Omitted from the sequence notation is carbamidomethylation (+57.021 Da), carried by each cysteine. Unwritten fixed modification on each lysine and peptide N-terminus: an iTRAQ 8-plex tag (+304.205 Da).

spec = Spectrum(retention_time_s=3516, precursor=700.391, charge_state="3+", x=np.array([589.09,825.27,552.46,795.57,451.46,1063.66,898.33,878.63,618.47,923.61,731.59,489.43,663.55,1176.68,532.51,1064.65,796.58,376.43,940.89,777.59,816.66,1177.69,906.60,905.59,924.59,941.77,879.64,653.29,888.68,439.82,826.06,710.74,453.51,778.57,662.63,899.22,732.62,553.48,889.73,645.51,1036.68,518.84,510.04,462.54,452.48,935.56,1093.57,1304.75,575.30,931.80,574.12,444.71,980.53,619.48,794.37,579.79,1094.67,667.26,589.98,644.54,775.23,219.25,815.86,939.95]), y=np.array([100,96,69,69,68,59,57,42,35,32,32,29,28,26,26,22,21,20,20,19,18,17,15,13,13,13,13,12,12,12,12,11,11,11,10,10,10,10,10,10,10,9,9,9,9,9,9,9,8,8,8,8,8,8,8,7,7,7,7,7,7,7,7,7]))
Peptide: ALELM(+15.99)GQLQDQTK - 0.99
Modified residues: oxidation on M5
Elemental formula: C76[13C]14H155N23[15N]2O29S
Calculated mass: 2098.1554 Da
Bond coverage: 12 of 12
Neutral mass: 2098.151 Da
Residues the ladder does not order: none
What each peak is:
m/z 451.46: y1
m/z 552.46: y2
m/z 795.57: y4
m/z 923.61: y5
m/z 462.54: y5++
m/z 1036.68: y6
m/z 518.84: y6++
m/z 376.43: b1
m/z 489.43: b2
m/z 618.47: b3
m/z 731.59: b4
m/z 878.63: b5
m/z 935.56: b6
m/z 1063.66: b7
m/z 532.51: b7++
m/z 1176.68: b8
m/z 589.09: b8++
m/z 1304.75: b9
m/z 653.29: b9++
m/z 710.74: b10++
m/z 825.27: b12++
m/z 663.55: y3-NH3
m/z 777.59: y4-H2O
m/z 905.59: y5-H2O
m/z 906.60: y5-NH3
m/z 510.04: y6-H2O++
m/z 574.12: y7-H2O++
m/z 579.79: b8-H2O++
m/z 452.48: y1 M+1
m/z 553.48: y2 M+1
m/z 619.48: b3 M+1
m/z 732.62: b4 M+1
m/z 796.58: y4 M+1
m/z 879.64: b5 M+1
m/z 924.59: y5 M+1
m/z 1064.65: b7 M+1
m/z 1177.69: b8 M+1

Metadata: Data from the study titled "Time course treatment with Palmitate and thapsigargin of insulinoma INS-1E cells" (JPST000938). Biological source: Rattus rattus. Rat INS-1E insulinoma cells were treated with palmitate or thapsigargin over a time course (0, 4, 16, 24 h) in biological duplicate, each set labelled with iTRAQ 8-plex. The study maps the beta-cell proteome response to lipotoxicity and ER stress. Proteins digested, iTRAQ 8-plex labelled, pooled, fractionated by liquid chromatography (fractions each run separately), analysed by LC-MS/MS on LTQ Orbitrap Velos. Conditions of this sample: material: INS-1E insulinoma cells; strain: INS-1E. Digestion of the proteins employed trypsin. Setup: LTQ Orbitrap Velos, CID. Fragment tolerance: 0.5 m/z.